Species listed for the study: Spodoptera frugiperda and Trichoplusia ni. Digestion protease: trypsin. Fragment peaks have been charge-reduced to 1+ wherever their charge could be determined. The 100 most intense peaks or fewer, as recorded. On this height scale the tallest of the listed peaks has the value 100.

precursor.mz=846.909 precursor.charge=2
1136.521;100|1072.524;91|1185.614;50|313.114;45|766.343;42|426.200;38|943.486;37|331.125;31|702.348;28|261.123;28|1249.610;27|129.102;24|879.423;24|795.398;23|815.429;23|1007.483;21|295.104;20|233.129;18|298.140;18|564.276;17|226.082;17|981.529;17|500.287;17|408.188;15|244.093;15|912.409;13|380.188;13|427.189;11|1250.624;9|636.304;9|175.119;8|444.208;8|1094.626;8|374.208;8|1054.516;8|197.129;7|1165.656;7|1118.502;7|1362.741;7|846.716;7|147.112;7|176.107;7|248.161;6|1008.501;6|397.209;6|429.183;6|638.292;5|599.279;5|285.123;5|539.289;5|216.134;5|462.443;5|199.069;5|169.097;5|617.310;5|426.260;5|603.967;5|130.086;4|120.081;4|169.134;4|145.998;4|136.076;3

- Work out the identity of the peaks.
  y1 175.119
b2-H2O 226.082
b2 244.093
b3-H2O 313.114
b3 331.125
b4-H2O 426.200
b4 444.208
y4 564.276
y6 766.343
y7-CH4SO 815.429
y7 879.423
y8-CH4SO 943.486
y8 1007.483
y9-CH4SO 1072.524
y9 1136.521
y10-CH4SO 1185.614
y10 1249.610

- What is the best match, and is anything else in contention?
  ENSLIEQISDM[+15.9949]EIR
Probability correct: 99%

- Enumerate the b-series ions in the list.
  b2, b3 and b4.

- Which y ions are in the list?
  y1, y4, y6, y7, y8, y9 and y10.